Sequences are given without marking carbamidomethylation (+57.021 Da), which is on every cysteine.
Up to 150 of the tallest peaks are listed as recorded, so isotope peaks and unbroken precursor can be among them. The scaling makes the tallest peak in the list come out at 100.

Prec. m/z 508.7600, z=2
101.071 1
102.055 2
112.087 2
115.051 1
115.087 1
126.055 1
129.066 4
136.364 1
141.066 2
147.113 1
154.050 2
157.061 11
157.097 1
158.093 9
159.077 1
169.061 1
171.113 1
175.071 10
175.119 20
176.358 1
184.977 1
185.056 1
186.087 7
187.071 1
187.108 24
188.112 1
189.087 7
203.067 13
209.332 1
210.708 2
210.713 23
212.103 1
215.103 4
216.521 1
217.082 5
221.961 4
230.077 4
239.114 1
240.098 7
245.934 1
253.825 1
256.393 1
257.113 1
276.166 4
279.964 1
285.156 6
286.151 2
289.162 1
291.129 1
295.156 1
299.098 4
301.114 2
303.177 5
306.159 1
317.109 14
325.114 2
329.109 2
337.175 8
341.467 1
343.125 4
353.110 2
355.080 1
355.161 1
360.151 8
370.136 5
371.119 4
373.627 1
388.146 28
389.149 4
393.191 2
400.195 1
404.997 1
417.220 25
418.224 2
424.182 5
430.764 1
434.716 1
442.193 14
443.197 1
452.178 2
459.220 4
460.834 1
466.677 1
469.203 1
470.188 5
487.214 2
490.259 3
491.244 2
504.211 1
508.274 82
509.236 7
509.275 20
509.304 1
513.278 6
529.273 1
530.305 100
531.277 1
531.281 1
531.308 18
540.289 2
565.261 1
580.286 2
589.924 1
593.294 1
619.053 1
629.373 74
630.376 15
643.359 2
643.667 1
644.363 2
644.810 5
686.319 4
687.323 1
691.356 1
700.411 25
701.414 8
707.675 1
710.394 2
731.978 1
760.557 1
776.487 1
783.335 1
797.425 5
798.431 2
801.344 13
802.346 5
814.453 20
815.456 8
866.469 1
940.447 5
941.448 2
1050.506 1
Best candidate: SDNAVLNQR
Match probability: 0.99
Alternatives: none
Mods: none | Chemical formula: C40H69N15O16 | Calculated mass: 1015.5047 Da | Intensity explained: 57% | Organism: Homo sapiens | Observed mass: 1015.505 Da
Ions assigned:
101.071,immonium Q
112.087,immonium R-NH3
158.093,y1-NH3
171.113,AV internal
175.071,a2
175.119,y1
185.056,b2-H2O
186.087,NA internal
203.067,b2
230.077,DN internal
285.156,NAV internal
286.151,y2-NH3
299.098,b3-H2O
301.114,DNA internal
303.177,y2
317.109,b3
360.151,a4
370.136,b4-H2O
371.119,b4-NH3
388.146,b4
389.149,b4 13C
400.195,y3-NH3
417.220,y3
418.224,y3 13C
459.220,a5
469.203,b5-H2O
470.188,b5-NH3
487.214,b5
513.278,y4-NH3
530.305,y4
531.308,y4 13C
629.373,y5
630.376,y5 13C
700.411,y6
701.414,y6 13C
797.425,y7-NH3
798.431,y7-NH3 13C
814.453,y7
815.456,y7 13C

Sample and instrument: The sample under study is from Homo sapiens. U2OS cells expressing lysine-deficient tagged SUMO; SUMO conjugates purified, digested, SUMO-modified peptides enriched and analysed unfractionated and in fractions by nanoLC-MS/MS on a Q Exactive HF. Digested with trypsin. Fragmentation type: HCD.